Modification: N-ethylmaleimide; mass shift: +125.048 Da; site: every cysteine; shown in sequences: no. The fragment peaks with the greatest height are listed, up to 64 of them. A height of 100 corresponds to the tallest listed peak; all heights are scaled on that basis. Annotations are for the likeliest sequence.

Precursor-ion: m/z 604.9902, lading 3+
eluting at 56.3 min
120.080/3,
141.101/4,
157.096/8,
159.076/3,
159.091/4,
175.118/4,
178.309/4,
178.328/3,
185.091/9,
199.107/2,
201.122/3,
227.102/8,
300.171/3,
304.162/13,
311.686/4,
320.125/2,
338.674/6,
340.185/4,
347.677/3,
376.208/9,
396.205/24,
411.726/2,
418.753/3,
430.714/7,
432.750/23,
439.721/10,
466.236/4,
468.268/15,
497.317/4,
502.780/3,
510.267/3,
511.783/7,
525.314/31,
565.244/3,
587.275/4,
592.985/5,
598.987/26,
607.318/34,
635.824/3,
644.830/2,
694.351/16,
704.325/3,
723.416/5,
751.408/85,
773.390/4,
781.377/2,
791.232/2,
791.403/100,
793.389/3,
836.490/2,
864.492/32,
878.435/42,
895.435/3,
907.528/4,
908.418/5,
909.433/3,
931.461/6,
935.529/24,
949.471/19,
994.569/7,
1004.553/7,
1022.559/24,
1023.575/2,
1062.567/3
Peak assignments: 120.080 is immonium F, 157.096 is PS-CO internal, 159.076 is SA internal, 175.118 is y1, 185.091 is PS internal, 199.107 is PE-CO internal, 227.102 is PE internal, 304.162 is y5^2, 311.686 is b6^2, 338.674 is y6-H2O^2, 340.185 is IPE internal, 347.677 is y6^2, 376.208 is b7^2, 396.205 is y7^2, 430.714 is y8-H2O^2, 432.750 is b8^2, 439.721 is y8^2, 466.236 is y9-H2O^2, 468.268 is b9^2, 497.317 is a5, 502.780 is b10-H2O^2, 510.267 is y4, 511.783 is b10^2, 525.314 is b5, 598.987 is precursor-H2O^3, 607.318 is y5, 635.824 is y12-H2O^2, 644.830 is y12^2, 694.351 is y6, 723.416 is a7, 751.408 is b7, 773.390 is y7-H2O, 791.403 is y7, 864.492 is b8, 878.435 is y8, 907.528 is a9, 931.461 is y9-H2O, 935.529 is b9, 949.471 is y9, 994.569 is a10, 1004.553 is b10-H2O, 1022.559 is b10
Possible identities:
- RPSAIPELASPSPSFTR (prob. 99%)
Mods: none
Elemental formula: C80H129N23O25
Monoisotopic mass: 1811.9530 Da
Precursor mass error: -2.3 ppm
Explained intensity: 91%
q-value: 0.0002

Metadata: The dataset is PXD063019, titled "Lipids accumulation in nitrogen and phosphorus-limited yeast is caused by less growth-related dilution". The study covers Yarrowia lipolytica and Rhodotorula toruloides. Cleavage enzyme: trypsin. The technique used to fragment the peptides was HCD.